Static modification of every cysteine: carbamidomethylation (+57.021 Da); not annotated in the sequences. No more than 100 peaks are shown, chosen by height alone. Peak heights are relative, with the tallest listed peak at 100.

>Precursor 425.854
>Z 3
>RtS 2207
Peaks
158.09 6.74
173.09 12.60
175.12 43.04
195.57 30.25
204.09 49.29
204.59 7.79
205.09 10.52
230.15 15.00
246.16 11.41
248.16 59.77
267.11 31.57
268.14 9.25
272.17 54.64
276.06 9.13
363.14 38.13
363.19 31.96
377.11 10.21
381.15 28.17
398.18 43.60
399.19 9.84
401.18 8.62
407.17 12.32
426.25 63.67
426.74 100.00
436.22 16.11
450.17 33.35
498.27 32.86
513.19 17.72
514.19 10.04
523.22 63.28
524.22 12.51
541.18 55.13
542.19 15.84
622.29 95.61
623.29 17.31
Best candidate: HENCIVCDTK (confident)
Formula: C50H82N16O19S2
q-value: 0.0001
Source protein: NADP-dependent malic enzyme (maeB, Q5LWG9)
Protein's organism: Ruegeria pomeroyi
Measured neutral mass: 1274.540 Da
Order not shown by the fragments: H1-E2, T9-K10
Fragment matches: 173.09 is y3-H2O 2+, 230.15 is y2-H2O, 248.16 is y2, 267.11 is b2, 276.06 is int CD, 363.14 is b3-H2O, 363.19 is y3, 377.11 is int CDT, 381.15 is b3, 513.19 is a4, 514.19 is a4 M+1, 523.22 is y4, 524.22 is y4 M+1, 541.18 is b4, 542.19 is b4 M+1, 622.29 is y5, 623.29 is y5 M+1

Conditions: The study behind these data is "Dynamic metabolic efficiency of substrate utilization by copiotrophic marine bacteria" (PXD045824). Organisms in this study: Alteromonas macleodii and Ruegeria pomeroyi DSS-3. Sample details: strain: DSS-3; material: cells; medium: acetate. Protein cleavage by trypsin. Recorded on Orbitrap Fusion.